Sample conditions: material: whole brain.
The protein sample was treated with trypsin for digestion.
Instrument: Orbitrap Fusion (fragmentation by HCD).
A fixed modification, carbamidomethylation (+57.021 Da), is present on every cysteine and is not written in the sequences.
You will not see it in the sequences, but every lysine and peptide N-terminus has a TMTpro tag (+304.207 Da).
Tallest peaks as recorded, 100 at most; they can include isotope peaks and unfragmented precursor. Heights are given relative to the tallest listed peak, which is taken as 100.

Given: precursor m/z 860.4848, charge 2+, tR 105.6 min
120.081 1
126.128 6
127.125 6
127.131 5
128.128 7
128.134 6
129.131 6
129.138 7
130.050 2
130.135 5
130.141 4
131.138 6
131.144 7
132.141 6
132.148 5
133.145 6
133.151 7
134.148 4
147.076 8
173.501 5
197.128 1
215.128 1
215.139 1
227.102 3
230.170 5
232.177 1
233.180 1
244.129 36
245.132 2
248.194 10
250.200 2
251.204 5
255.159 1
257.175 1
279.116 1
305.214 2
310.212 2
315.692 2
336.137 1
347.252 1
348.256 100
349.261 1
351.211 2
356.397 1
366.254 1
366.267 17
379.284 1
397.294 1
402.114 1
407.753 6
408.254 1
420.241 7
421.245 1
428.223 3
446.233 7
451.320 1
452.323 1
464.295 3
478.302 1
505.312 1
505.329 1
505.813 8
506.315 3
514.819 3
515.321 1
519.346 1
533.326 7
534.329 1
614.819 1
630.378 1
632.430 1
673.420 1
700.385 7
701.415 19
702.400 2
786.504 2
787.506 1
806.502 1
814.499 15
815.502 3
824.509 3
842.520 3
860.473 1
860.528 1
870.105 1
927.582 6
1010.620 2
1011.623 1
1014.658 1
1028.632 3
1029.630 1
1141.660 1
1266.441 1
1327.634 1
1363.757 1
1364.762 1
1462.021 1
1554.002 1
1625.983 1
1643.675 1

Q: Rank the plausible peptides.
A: {"DLPALLTMFGLPQ": "99%"}

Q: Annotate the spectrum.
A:
imm(F)	120.081
reporter ion	126.128
reporter ion	127.125
reporter ion	127.131
reporter ion	128.128
reporter ion	128.134
reporter ion	129.131
reporter ion	129.138
reporter ion	130.135
reporter ion	130.141
reporter ion	131.138
reporter ion	131.144
reporter ion	132.141
reporter ion	132.148
reporter ion	133.145
reporter ion	133.151
reporter ion	134.148
y1	147.076
y2-NH3	227.102
y2	244.129
y2 isotope	245.132
intact tag	305.214
int. MFG	336.137
b1	420.241
b1 isotope	421.245
a2	505.329
b2	533.326
b2 isotope	534.329
b3	630.378
a4	673.420
b4	701.415
a5	786.504
a5 isotope	787.506
b5	814.499
b5 isotope	815.502
b6	927.582
b7-H2O	1010.620
b7-H2O isotope	1011.623
b7	1028.632
b7 isotope	1029.630
b8-H2O	1141.660
b10	1363.757
b10 isotope	1364.762

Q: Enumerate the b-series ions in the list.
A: b1, b2, b3, b4, b5, b6, b7 and b10.

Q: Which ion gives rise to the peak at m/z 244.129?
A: The peak at m/z 244.129 is assigned to y2, which represents the last 2 residues (PQ), charge 1+.